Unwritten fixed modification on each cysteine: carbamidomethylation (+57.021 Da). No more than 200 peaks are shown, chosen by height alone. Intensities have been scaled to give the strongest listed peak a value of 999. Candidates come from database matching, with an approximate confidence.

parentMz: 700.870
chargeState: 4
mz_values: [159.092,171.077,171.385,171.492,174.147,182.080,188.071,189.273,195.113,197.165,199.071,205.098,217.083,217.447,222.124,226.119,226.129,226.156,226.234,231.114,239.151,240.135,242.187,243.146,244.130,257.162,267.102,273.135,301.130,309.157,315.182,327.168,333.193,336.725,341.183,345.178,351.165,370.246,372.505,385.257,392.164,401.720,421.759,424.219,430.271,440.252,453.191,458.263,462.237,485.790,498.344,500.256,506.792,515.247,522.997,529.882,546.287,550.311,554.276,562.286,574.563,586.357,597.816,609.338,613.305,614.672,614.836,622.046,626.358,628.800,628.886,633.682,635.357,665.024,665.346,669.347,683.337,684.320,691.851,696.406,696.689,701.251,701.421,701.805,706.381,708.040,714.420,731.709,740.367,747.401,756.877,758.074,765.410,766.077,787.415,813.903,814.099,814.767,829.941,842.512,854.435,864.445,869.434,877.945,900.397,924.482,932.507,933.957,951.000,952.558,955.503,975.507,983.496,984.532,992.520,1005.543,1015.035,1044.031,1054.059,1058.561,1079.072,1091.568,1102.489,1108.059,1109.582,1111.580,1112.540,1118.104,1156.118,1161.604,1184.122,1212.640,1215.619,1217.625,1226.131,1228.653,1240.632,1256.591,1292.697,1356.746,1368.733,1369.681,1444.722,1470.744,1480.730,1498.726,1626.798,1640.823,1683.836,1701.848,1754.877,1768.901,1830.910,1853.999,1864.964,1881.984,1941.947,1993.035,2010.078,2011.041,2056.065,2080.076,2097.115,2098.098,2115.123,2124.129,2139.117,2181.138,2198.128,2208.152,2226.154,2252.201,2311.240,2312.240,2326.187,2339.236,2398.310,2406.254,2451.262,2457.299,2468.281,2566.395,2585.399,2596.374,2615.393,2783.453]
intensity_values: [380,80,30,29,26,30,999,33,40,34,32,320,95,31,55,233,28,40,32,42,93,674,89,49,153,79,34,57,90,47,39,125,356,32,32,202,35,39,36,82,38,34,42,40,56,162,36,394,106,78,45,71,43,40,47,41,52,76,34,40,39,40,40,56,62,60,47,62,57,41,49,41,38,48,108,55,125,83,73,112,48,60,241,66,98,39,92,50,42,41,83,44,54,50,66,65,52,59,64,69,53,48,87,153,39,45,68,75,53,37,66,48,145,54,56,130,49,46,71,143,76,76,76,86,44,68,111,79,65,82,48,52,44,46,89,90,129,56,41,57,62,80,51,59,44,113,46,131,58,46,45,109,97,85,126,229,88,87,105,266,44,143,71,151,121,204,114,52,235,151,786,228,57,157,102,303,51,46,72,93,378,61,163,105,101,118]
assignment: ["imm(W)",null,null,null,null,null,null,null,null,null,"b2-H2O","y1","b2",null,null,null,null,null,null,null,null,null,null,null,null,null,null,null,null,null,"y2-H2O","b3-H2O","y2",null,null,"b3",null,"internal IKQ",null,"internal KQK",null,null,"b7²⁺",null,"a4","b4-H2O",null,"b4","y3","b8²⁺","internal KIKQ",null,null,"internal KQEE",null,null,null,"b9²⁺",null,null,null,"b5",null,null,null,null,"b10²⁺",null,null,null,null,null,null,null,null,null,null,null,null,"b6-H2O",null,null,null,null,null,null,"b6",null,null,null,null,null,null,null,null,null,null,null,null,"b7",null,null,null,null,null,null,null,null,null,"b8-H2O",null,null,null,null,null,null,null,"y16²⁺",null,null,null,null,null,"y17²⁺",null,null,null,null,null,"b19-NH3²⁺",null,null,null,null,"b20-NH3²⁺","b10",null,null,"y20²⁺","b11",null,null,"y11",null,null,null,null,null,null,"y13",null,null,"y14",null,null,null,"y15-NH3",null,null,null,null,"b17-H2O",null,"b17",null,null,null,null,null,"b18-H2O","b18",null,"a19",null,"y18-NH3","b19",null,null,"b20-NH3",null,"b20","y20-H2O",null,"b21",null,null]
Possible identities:
1) TDKIKQKQEEKEAQRQEQIEKW, 0.99
Modified residues: none
Chemical formula: C120H198N36O41
Monoisotopic mass: 2799.4515 Da
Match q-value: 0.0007
From protein: Lysosome-Related Organelle protein (lro-1, Q23179)
Residues: 142-163
Species: Caenorhabditis elegans

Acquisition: This sample is of Caenorhabditis elegans origin. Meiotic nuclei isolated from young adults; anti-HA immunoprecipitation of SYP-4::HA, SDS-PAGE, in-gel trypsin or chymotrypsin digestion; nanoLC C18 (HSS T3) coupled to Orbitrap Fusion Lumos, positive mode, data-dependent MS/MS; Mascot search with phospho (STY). Experimental condition: strain: syp-4::ha(ie29); gfp::cosa-1(meIs8); genotype: HA-tagged SYP-4, GFP-tagged COSA-1; material: meiotic nuclei from germline; time: young adult (48 hours after L1); medium: peptone-enriched nematode growth medium with E. coli OP50; treatment: bait: anti-HA antibody (SYP-4::HA); extract: anti-HA immunoprecipitation, in-gel digestion. Protease used: chymotrypsin.